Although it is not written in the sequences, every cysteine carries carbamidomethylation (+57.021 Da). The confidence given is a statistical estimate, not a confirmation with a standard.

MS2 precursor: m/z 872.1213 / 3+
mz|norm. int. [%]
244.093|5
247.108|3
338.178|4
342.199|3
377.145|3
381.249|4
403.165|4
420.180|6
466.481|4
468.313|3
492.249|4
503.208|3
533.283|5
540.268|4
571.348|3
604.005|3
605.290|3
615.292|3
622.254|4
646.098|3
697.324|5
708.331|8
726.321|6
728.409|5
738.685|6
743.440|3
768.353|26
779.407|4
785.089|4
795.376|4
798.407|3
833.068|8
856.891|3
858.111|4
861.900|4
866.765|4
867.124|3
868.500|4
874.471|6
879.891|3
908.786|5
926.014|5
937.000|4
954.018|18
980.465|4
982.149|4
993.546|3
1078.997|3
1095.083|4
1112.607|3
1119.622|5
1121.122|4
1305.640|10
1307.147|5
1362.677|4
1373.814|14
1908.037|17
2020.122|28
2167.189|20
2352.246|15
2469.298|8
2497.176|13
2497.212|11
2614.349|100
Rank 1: FDGGAFLGDFDVKTNYLNIPVLAK [probable]
Modifications: none
Elemental formula: C123H184N28O35
Monoisotopic mass: 2613.3479 Da
Precursor mass error: -2.2 ppm
Species: Flavobacterium johnsoniae
Order not shown by the fragments: F1-D2, G8-V12, K13-K24
Fragment matches: p (2614.349) | y18 (2020.122) | y19 (2167.189) | y17 2+ (954.018) | y22 (2352.246) | y12 (1373.814) | b7 (708.331) | y20 2+ (1119.622) | internal PVLA (381.249) | internal TNYL (492.249) | b4 (377.145)

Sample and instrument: The sample derives from Flavobacterium johnsoniae. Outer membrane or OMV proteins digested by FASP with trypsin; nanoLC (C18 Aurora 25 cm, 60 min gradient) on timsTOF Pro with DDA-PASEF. Experimental condition: medium: CYE medium. Cleavage enzyme: trypsin. Spectra from timsTOF Pro.